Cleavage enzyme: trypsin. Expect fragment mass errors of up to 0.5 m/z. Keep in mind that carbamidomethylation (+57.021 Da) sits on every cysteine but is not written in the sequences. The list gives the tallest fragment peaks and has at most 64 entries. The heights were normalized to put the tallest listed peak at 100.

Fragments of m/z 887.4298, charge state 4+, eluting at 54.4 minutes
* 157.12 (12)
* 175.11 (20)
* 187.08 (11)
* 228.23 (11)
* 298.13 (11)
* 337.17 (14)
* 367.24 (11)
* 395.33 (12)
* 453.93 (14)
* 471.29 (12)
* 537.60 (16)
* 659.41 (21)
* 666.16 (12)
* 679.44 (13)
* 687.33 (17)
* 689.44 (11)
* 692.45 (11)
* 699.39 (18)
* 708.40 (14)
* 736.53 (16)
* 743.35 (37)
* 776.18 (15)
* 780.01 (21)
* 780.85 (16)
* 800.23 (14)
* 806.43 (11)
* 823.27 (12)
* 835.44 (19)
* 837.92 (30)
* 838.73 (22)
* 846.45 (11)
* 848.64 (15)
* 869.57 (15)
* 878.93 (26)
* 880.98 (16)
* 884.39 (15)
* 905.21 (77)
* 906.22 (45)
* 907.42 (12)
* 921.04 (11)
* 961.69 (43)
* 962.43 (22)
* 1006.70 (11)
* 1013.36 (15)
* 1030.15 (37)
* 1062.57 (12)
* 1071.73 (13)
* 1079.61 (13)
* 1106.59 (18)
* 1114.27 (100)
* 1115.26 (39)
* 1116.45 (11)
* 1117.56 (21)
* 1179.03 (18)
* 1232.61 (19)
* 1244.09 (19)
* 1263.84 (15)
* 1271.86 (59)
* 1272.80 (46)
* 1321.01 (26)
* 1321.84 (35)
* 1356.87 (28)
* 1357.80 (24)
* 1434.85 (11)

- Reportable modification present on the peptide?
  No modification to report.

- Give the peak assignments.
  y1-H2O	157.12
y1	175.11
b3	337.17
b10²⁺	453.93
b7	679.44
y18³⁺	687.33
a8	708.40
b8	736.53
y20³⁺	743.35
b9	835.44
y16²⁺ or y25³⁺	905.21
y17²⁺	961.69
y18²⁺	1030.15
b12	1062.57
y20²⁺	1114.27
y21²⁺	1179.03
y23²⁺	1271.86
y24²⁺	1321.01
y25²⁺	1356.87
y27²⁺	1434.85

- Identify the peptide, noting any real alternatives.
  AQHGDGLGVAVGEEPAHICVECGEGFVQGAALRR (99%)

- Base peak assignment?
  m/z 1114.27 is y20²⁺: the last 20 residues (PAHICVECGEGFVQGAALRR), charge 2+.

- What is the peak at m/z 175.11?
  At m/z 175.11 the ion is y1, which denotes the last residue (R), charge 1+.

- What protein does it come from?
  Zinc finger protein 787 (Znf787, Q8BIF9), residues 301 to 334.